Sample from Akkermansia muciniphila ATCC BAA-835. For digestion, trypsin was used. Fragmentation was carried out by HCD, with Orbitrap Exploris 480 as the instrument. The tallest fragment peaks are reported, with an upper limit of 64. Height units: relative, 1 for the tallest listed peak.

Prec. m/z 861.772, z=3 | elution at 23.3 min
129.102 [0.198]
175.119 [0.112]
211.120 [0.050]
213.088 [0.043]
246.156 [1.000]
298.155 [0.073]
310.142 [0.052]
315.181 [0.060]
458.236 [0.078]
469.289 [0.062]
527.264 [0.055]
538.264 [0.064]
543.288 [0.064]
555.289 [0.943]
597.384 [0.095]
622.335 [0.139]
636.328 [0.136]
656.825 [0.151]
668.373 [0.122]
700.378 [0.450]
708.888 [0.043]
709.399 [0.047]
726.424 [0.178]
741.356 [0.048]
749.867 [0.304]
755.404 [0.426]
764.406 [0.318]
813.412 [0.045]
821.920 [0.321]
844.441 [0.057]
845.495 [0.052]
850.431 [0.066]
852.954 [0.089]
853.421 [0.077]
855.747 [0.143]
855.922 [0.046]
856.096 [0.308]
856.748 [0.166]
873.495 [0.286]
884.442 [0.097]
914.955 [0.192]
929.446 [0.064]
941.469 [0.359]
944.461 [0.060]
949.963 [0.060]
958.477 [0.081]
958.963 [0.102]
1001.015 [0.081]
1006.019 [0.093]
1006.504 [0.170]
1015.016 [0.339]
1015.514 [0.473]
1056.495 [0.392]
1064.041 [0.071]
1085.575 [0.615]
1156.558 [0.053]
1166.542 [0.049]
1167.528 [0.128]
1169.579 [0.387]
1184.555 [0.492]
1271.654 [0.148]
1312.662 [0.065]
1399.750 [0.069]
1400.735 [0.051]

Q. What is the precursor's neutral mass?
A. Subtract 1.00728 from the m/z and multiply the result by 3: 2582.294 Da.

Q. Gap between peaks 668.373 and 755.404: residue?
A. The difference is 87.031, which corresponds to serine (S), residue mass 87.032.

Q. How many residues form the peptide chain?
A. It contains 22 residues.

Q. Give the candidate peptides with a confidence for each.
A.
1. ARLQKEFPDWKQDGESLPPDAR	0.99

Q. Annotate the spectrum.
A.
- y1, 175.119
- b2-NH3, 211.120
- int PD, 213.088
- y2, 246.156
- int PPD, 310.142
- int WK, 315.181
- y4, 458.236
- b4, 469.289
- int PDWK, 527.264
- y5-NH3, 538.264
- b9++, 543.288
- y5, 555.289
- b5, 597.384
- b10++, 636.328
- y12++, 656.825
- y6, 668.373
- b11++, 700.378
- b6-NH3, 709.399
- b6, 726.424
- y13-NH3++, 741.356
- y13++, 749.867
- y7, 755.404
- b12++, 764.406
- b13-NH3++, 813.412
- b13++, 821.920
- a7, 845.495
- b14++, 850.431
- precursor-NH3+++, 856.096
- b7, 873.495
- y8, 884.442
- b15++, 914.955
- y16++, 929.446
- y9, 941.469
- b16-NH3++, 949.963
- b16++, 958.477
- b17-NH3++, 1006.504
- b17++, 1015.016
- b17++ M+1, 1015.514
- y10, 1056.495
- b9, 1085.575
- y11-H2O, 1166.542
- y11-NH3, 1167.528
- b20++, 1169.579
- y11, 1184.555
- b10, 1271.654
- y12, 1312.662
- b11, 1399.750

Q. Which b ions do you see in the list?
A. b4, b5, b6, b7, b9, b10, b11, b12, b13, b14, b15, b16, b17 and b20.